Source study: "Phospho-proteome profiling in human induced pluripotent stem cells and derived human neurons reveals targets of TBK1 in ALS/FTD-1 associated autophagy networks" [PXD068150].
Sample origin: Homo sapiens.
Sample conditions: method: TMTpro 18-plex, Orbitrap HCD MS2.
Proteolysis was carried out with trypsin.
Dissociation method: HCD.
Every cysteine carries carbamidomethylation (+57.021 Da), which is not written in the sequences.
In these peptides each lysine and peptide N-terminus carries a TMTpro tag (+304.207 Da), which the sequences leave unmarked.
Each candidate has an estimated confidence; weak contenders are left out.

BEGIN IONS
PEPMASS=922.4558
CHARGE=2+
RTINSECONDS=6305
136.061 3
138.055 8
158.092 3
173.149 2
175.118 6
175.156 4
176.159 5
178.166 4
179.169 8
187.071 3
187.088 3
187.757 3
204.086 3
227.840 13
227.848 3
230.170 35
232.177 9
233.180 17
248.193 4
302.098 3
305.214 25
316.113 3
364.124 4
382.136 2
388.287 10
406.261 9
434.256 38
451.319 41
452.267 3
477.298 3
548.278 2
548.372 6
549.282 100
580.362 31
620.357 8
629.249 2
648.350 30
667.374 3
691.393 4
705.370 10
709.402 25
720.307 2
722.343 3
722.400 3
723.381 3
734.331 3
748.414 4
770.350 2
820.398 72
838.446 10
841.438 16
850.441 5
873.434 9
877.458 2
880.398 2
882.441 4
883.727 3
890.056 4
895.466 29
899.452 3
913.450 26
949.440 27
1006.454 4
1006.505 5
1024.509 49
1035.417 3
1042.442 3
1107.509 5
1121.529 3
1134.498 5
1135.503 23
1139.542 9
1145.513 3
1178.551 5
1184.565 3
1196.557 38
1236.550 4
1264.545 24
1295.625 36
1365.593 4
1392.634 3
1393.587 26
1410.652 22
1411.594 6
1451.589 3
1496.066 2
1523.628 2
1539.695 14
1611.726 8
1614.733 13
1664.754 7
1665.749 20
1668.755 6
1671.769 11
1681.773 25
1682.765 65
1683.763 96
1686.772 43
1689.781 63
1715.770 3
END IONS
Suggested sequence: EDVGDEGEEEK, probability 0.99
Modifications: only the fixed ones | Molecular formula: C64[13C]14H124N14[15N]4O32 | Theoretical neutral mass: 1842.8980 Da | Precursor mass error: -0.5 ppm | Intensity explained: 54% | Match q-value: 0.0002 | Protein: Cytoplasmic dynein 1 heavy chain 1 (DYNC1H1, Q14204) | Residues: 86-96 | Species: Homo sapiens | Observed mass: 1842.897 Da | Order taken from the database: none
Peak labels:
451.319: y1
580.362: y2
709.402: y3
838.446: y4
895.466: y5
1024.509: y6
1139.542: y7
1196.557: y8
1295.625: y9
1410.652: y10
434.256: b1
549.282: b2
648.350: b3
705.370: b4
820.398: b5
949.440: b6
1006.454: b7
1135.503: b8
1264.545: b9
1393.587: b10
691.393: y3-H2O
877.458: y5-H2O
1006.505: y6-H2O
1121.529: y7-H2O
1178.551: y8-H2O
1392.634: y10-H2O
406.261: a1
620.357: a3
1107.509: a8
1236.550: a9
1365.593: a10
913.450: parent-H2O++
187.071: internal-EG
302.098: internal-GDE
316.113: internal-EGE
305.214: whole tag